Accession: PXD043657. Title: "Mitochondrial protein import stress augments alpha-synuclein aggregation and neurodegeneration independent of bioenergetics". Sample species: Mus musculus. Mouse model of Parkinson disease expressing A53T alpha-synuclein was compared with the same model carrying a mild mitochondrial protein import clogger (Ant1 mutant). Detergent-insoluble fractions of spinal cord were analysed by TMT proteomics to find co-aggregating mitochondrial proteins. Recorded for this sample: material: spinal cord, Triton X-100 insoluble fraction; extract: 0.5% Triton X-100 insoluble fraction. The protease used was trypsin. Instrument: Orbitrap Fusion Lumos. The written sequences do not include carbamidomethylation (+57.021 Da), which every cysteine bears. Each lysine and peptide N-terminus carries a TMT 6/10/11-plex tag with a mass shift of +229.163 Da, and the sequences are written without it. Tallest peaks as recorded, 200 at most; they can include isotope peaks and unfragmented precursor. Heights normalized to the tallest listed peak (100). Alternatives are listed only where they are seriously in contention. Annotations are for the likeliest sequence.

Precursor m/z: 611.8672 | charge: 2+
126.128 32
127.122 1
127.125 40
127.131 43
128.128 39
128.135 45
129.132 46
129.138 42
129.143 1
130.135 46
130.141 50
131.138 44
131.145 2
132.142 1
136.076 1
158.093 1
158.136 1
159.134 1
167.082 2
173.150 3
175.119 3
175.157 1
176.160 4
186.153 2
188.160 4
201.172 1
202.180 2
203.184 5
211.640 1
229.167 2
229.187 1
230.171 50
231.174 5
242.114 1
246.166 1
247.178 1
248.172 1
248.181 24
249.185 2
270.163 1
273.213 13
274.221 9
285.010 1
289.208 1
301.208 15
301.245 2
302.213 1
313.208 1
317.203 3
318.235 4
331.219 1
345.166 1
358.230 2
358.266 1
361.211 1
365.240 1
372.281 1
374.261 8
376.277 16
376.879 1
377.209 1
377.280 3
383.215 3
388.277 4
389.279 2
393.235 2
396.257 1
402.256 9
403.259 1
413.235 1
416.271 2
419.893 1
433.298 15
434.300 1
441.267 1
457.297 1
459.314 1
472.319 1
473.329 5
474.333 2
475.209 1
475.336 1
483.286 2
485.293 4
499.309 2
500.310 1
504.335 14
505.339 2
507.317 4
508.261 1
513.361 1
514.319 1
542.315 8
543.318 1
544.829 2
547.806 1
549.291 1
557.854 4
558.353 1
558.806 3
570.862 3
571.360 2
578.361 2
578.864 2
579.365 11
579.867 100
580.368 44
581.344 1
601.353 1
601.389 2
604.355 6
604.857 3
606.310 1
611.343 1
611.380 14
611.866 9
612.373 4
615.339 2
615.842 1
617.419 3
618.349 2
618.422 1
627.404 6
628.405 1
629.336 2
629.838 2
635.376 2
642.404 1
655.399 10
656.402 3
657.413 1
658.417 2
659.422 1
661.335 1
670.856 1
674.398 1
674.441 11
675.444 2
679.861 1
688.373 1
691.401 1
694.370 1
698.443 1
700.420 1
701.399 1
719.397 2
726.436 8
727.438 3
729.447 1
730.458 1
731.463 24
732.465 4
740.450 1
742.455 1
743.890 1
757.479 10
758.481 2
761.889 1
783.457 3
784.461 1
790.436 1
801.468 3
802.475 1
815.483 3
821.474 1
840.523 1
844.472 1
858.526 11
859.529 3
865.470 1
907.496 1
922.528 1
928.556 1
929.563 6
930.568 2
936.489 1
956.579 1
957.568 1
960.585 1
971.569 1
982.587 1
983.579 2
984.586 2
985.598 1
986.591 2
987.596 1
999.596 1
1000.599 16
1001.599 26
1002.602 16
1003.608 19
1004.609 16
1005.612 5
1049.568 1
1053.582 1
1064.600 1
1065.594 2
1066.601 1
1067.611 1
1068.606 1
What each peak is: 579.867 [prec-CH4SO++]; 230.171 [whole tag]; 130.141 [reporter]; 129.132 [reporter]; 130.135 [reporter]; 128.135 [reporter]; 580.368 [prec-CH4SO++ iso1]; 131.138 [reporter]; 127.131 [reporter]; 129.138 [reporter]; 127.125 [reporter]; 128.128 [reporter]; 126.128 [reporter]; 376.277 [y1]; 301.208 [b1]; 433.298 [y2]; 504.335 [y3]; 273.213 [a1]; 858.526 [y7-CH4SO]; 674.441 [y5]; 757.479 [y6-CH4SO]; 655.399 [b5-CH4SO]; 402.256 [b2]; 611.866 [prec++]; 374.261 [a2]; 542.315 [b4-CH4SO]; 726.436 [b6-CH4SO]; 231.174 [whole tag iso1]; 485.293 [b3-CH4SO]; 612.373 [prec++ iso1]; 656.402 [b5-CH4SO iso1]; 377.280 [y1 iso1]; 859.529 [y7-CH4SO iso1]; 617.419 [y4]; 783.457 [b7-CH4SO]; 727.438 [b6-CH4SO iso1]; 505.339 [y3 iso1]; 719.397 [b5]; 675.444 [y5 iso1]; 758.481 [y6-CH4SO iso1]; 131.145 [reporter]; 416.271 [y2-NH3]; 127.122 [reporter]; 606.310 [b4]; 657.413 [y5-NH3]; 434.300 [y2 iso1]; 403.259 [b2 iso1]; 132.142 [reporter iso1]; 302.213 [b1 iso1]; 549.291 [b3]; 691.401 [a5]; 790.436 [b6]; 821.474 [y6]; 784.461 [b7-CH4SO iso1]; 543.318 [b4-CH4SO iso1]; 618.422 [y4 iso1]; 129.143 [reporter]; 922.528 [y7]; 358.266 [y1-H2O]
ID: ATM(ox)GLAGK
Confidence: secure
Monoisotopic mass: 1221.7157 Da; Precursor mass error: +3.4 ppm; Explained intensity: 68%; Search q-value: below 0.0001; Source protein: Alpha-1,3/1,6-mannosyltransferase ALG2 (Alg2, Q9DBE8); Position in protein: 384-391; Stretches of unproven order: none